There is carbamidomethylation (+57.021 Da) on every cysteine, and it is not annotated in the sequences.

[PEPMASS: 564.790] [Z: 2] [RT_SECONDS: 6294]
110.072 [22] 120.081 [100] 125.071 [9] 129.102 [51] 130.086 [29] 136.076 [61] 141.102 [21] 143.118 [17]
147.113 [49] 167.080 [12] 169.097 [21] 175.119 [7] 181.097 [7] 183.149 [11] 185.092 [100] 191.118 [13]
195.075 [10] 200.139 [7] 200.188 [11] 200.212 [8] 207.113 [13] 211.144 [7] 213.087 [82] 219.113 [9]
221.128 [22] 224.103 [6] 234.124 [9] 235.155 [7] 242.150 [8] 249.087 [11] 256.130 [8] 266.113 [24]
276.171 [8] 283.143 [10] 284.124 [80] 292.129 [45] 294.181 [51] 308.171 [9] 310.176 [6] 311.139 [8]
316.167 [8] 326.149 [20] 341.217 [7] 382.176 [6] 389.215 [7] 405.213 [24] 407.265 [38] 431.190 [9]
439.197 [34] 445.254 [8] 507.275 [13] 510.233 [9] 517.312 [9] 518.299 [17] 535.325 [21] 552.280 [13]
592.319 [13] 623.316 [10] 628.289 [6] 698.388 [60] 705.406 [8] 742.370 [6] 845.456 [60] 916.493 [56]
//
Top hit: DPAFYQLFK (0.99)
Matched intensity: 81%; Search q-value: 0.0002; Observed mass: 1127.565 Da
Peak assignments: {"120.081": "imm(F)", "129.102": "y1-H2O", "130.086": "y1-NH3", "136.076": "imm(Y)", "141.102": "int PA-CO", "147.113": "y1", "169.097": "int PA", "185.092": "a2", "191.118": "int AF-CO", "195.075": "b2-H2O", "213.087": "b2", "219.113": "int AF", "242.150": "int QL", "256.130": "a3", "266.113": "b3-H2O", "276.171": "y2-H2O", "283.143": "int FY-CO", "284.124": "b3", "292.129": "int YQ", "294.181": "y2", "311.139": "int FY", "316.167": "int PAF", "382.176": "int AFY", "389.215": "int QLF", "405.213": "int YQL", "407.265": "y3", "431.190": "b4", "439.197": "int FYQ", "507.275": "y8²⁺", "510.233": "int AFYQ", "517.312": "y4-H2O", "518.299": "y4-NH3", "535.325": "y4", "552.280": "int FYQL", "698.388": "y5", "845.456": "y6", "916.493": "y7"}

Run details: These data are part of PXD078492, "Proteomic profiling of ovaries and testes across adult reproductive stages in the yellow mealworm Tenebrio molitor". Sample from Tenebrio molitor. Recorded for this sample: material: ovary; time: 1 days post-eclosion. Peptides were produced with trypsin as the protease. Peptides were fragmented with HCD and the spectra were recorded on Q Exactive HF.